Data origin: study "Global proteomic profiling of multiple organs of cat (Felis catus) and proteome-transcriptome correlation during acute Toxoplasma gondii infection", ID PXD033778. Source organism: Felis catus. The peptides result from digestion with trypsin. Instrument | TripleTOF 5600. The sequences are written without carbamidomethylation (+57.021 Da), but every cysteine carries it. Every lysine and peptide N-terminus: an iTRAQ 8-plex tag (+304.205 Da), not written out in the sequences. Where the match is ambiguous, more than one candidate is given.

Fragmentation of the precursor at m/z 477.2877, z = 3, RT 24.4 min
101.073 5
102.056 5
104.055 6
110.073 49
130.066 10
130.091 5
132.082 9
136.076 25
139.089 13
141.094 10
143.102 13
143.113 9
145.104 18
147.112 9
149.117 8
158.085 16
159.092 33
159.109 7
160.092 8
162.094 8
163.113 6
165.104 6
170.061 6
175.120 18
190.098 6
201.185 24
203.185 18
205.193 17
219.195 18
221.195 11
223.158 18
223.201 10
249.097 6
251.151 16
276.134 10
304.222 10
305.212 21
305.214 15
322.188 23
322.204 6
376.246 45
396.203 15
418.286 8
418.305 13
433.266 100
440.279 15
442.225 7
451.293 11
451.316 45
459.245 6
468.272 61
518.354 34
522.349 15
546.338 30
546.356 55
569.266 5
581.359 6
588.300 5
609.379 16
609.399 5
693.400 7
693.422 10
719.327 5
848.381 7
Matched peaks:
ion	m/z
intact tag	305.212
b1	376.246
b2	433.266
y1	451.316
a3	518.354
y2	522.349
b3	546.356
y3	609.379
b4	693.422
ID: AGIFQSAK
Match confidence: 99%
Chemical formula: C51[13C]14H108N16[15N]2O17 | Calculated monoisotopic mass: 1428.8550 Da | Precursor mass error: -9.6 ppm | Explained intensity: 32% | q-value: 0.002 | Residues whose order the peaks leave open: none